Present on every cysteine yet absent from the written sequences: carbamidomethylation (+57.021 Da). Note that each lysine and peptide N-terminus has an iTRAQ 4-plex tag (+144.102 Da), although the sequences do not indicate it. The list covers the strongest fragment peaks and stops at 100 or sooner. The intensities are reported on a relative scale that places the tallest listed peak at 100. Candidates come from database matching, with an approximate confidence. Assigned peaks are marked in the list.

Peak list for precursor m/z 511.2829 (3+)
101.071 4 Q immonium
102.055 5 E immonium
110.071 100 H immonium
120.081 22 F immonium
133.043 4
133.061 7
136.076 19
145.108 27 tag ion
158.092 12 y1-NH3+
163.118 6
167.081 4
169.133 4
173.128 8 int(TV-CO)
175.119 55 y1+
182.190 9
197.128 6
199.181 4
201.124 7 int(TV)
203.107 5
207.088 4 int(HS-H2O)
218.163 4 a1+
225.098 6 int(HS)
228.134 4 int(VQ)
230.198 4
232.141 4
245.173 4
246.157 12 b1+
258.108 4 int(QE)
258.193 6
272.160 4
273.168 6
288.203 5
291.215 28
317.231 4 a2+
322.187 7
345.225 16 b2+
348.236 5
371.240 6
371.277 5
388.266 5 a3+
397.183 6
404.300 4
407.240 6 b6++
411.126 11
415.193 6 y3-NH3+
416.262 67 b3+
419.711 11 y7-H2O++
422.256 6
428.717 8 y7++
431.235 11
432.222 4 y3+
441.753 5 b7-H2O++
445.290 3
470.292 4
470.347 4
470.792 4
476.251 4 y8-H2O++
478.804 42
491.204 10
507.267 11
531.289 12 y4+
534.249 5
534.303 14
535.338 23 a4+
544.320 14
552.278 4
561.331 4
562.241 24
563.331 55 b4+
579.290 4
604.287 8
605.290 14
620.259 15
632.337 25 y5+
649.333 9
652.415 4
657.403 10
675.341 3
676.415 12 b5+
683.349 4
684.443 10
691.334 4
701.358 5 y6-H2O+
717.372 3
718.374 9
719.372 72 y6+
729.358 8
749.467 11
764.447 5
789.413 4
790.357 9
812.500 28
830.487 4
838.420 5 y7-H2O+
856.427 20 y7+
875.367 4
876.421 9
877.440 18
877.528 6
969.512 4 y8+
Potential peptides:
1) TVAFLHSTVQER: 99%
Formula: C65[13C]3H110N19[15N]O20
Monoisotopic mass: 1530.8276 Da
Share of listed intensity explained: 55%
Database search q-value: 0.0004
Source protein: Dynein axonemal heavy chain 8 (Dnah8, Q91XQ0)
Residues: 4293-4304
Observed mass: 1530.827 Da
Peptide ends: one end was not made by the enzyme

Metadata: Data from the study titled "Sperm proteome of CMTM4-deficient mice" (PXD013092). The sample comes from Mus musculus. Digested with trypsin. Mass spectrometer used: Q Exactive.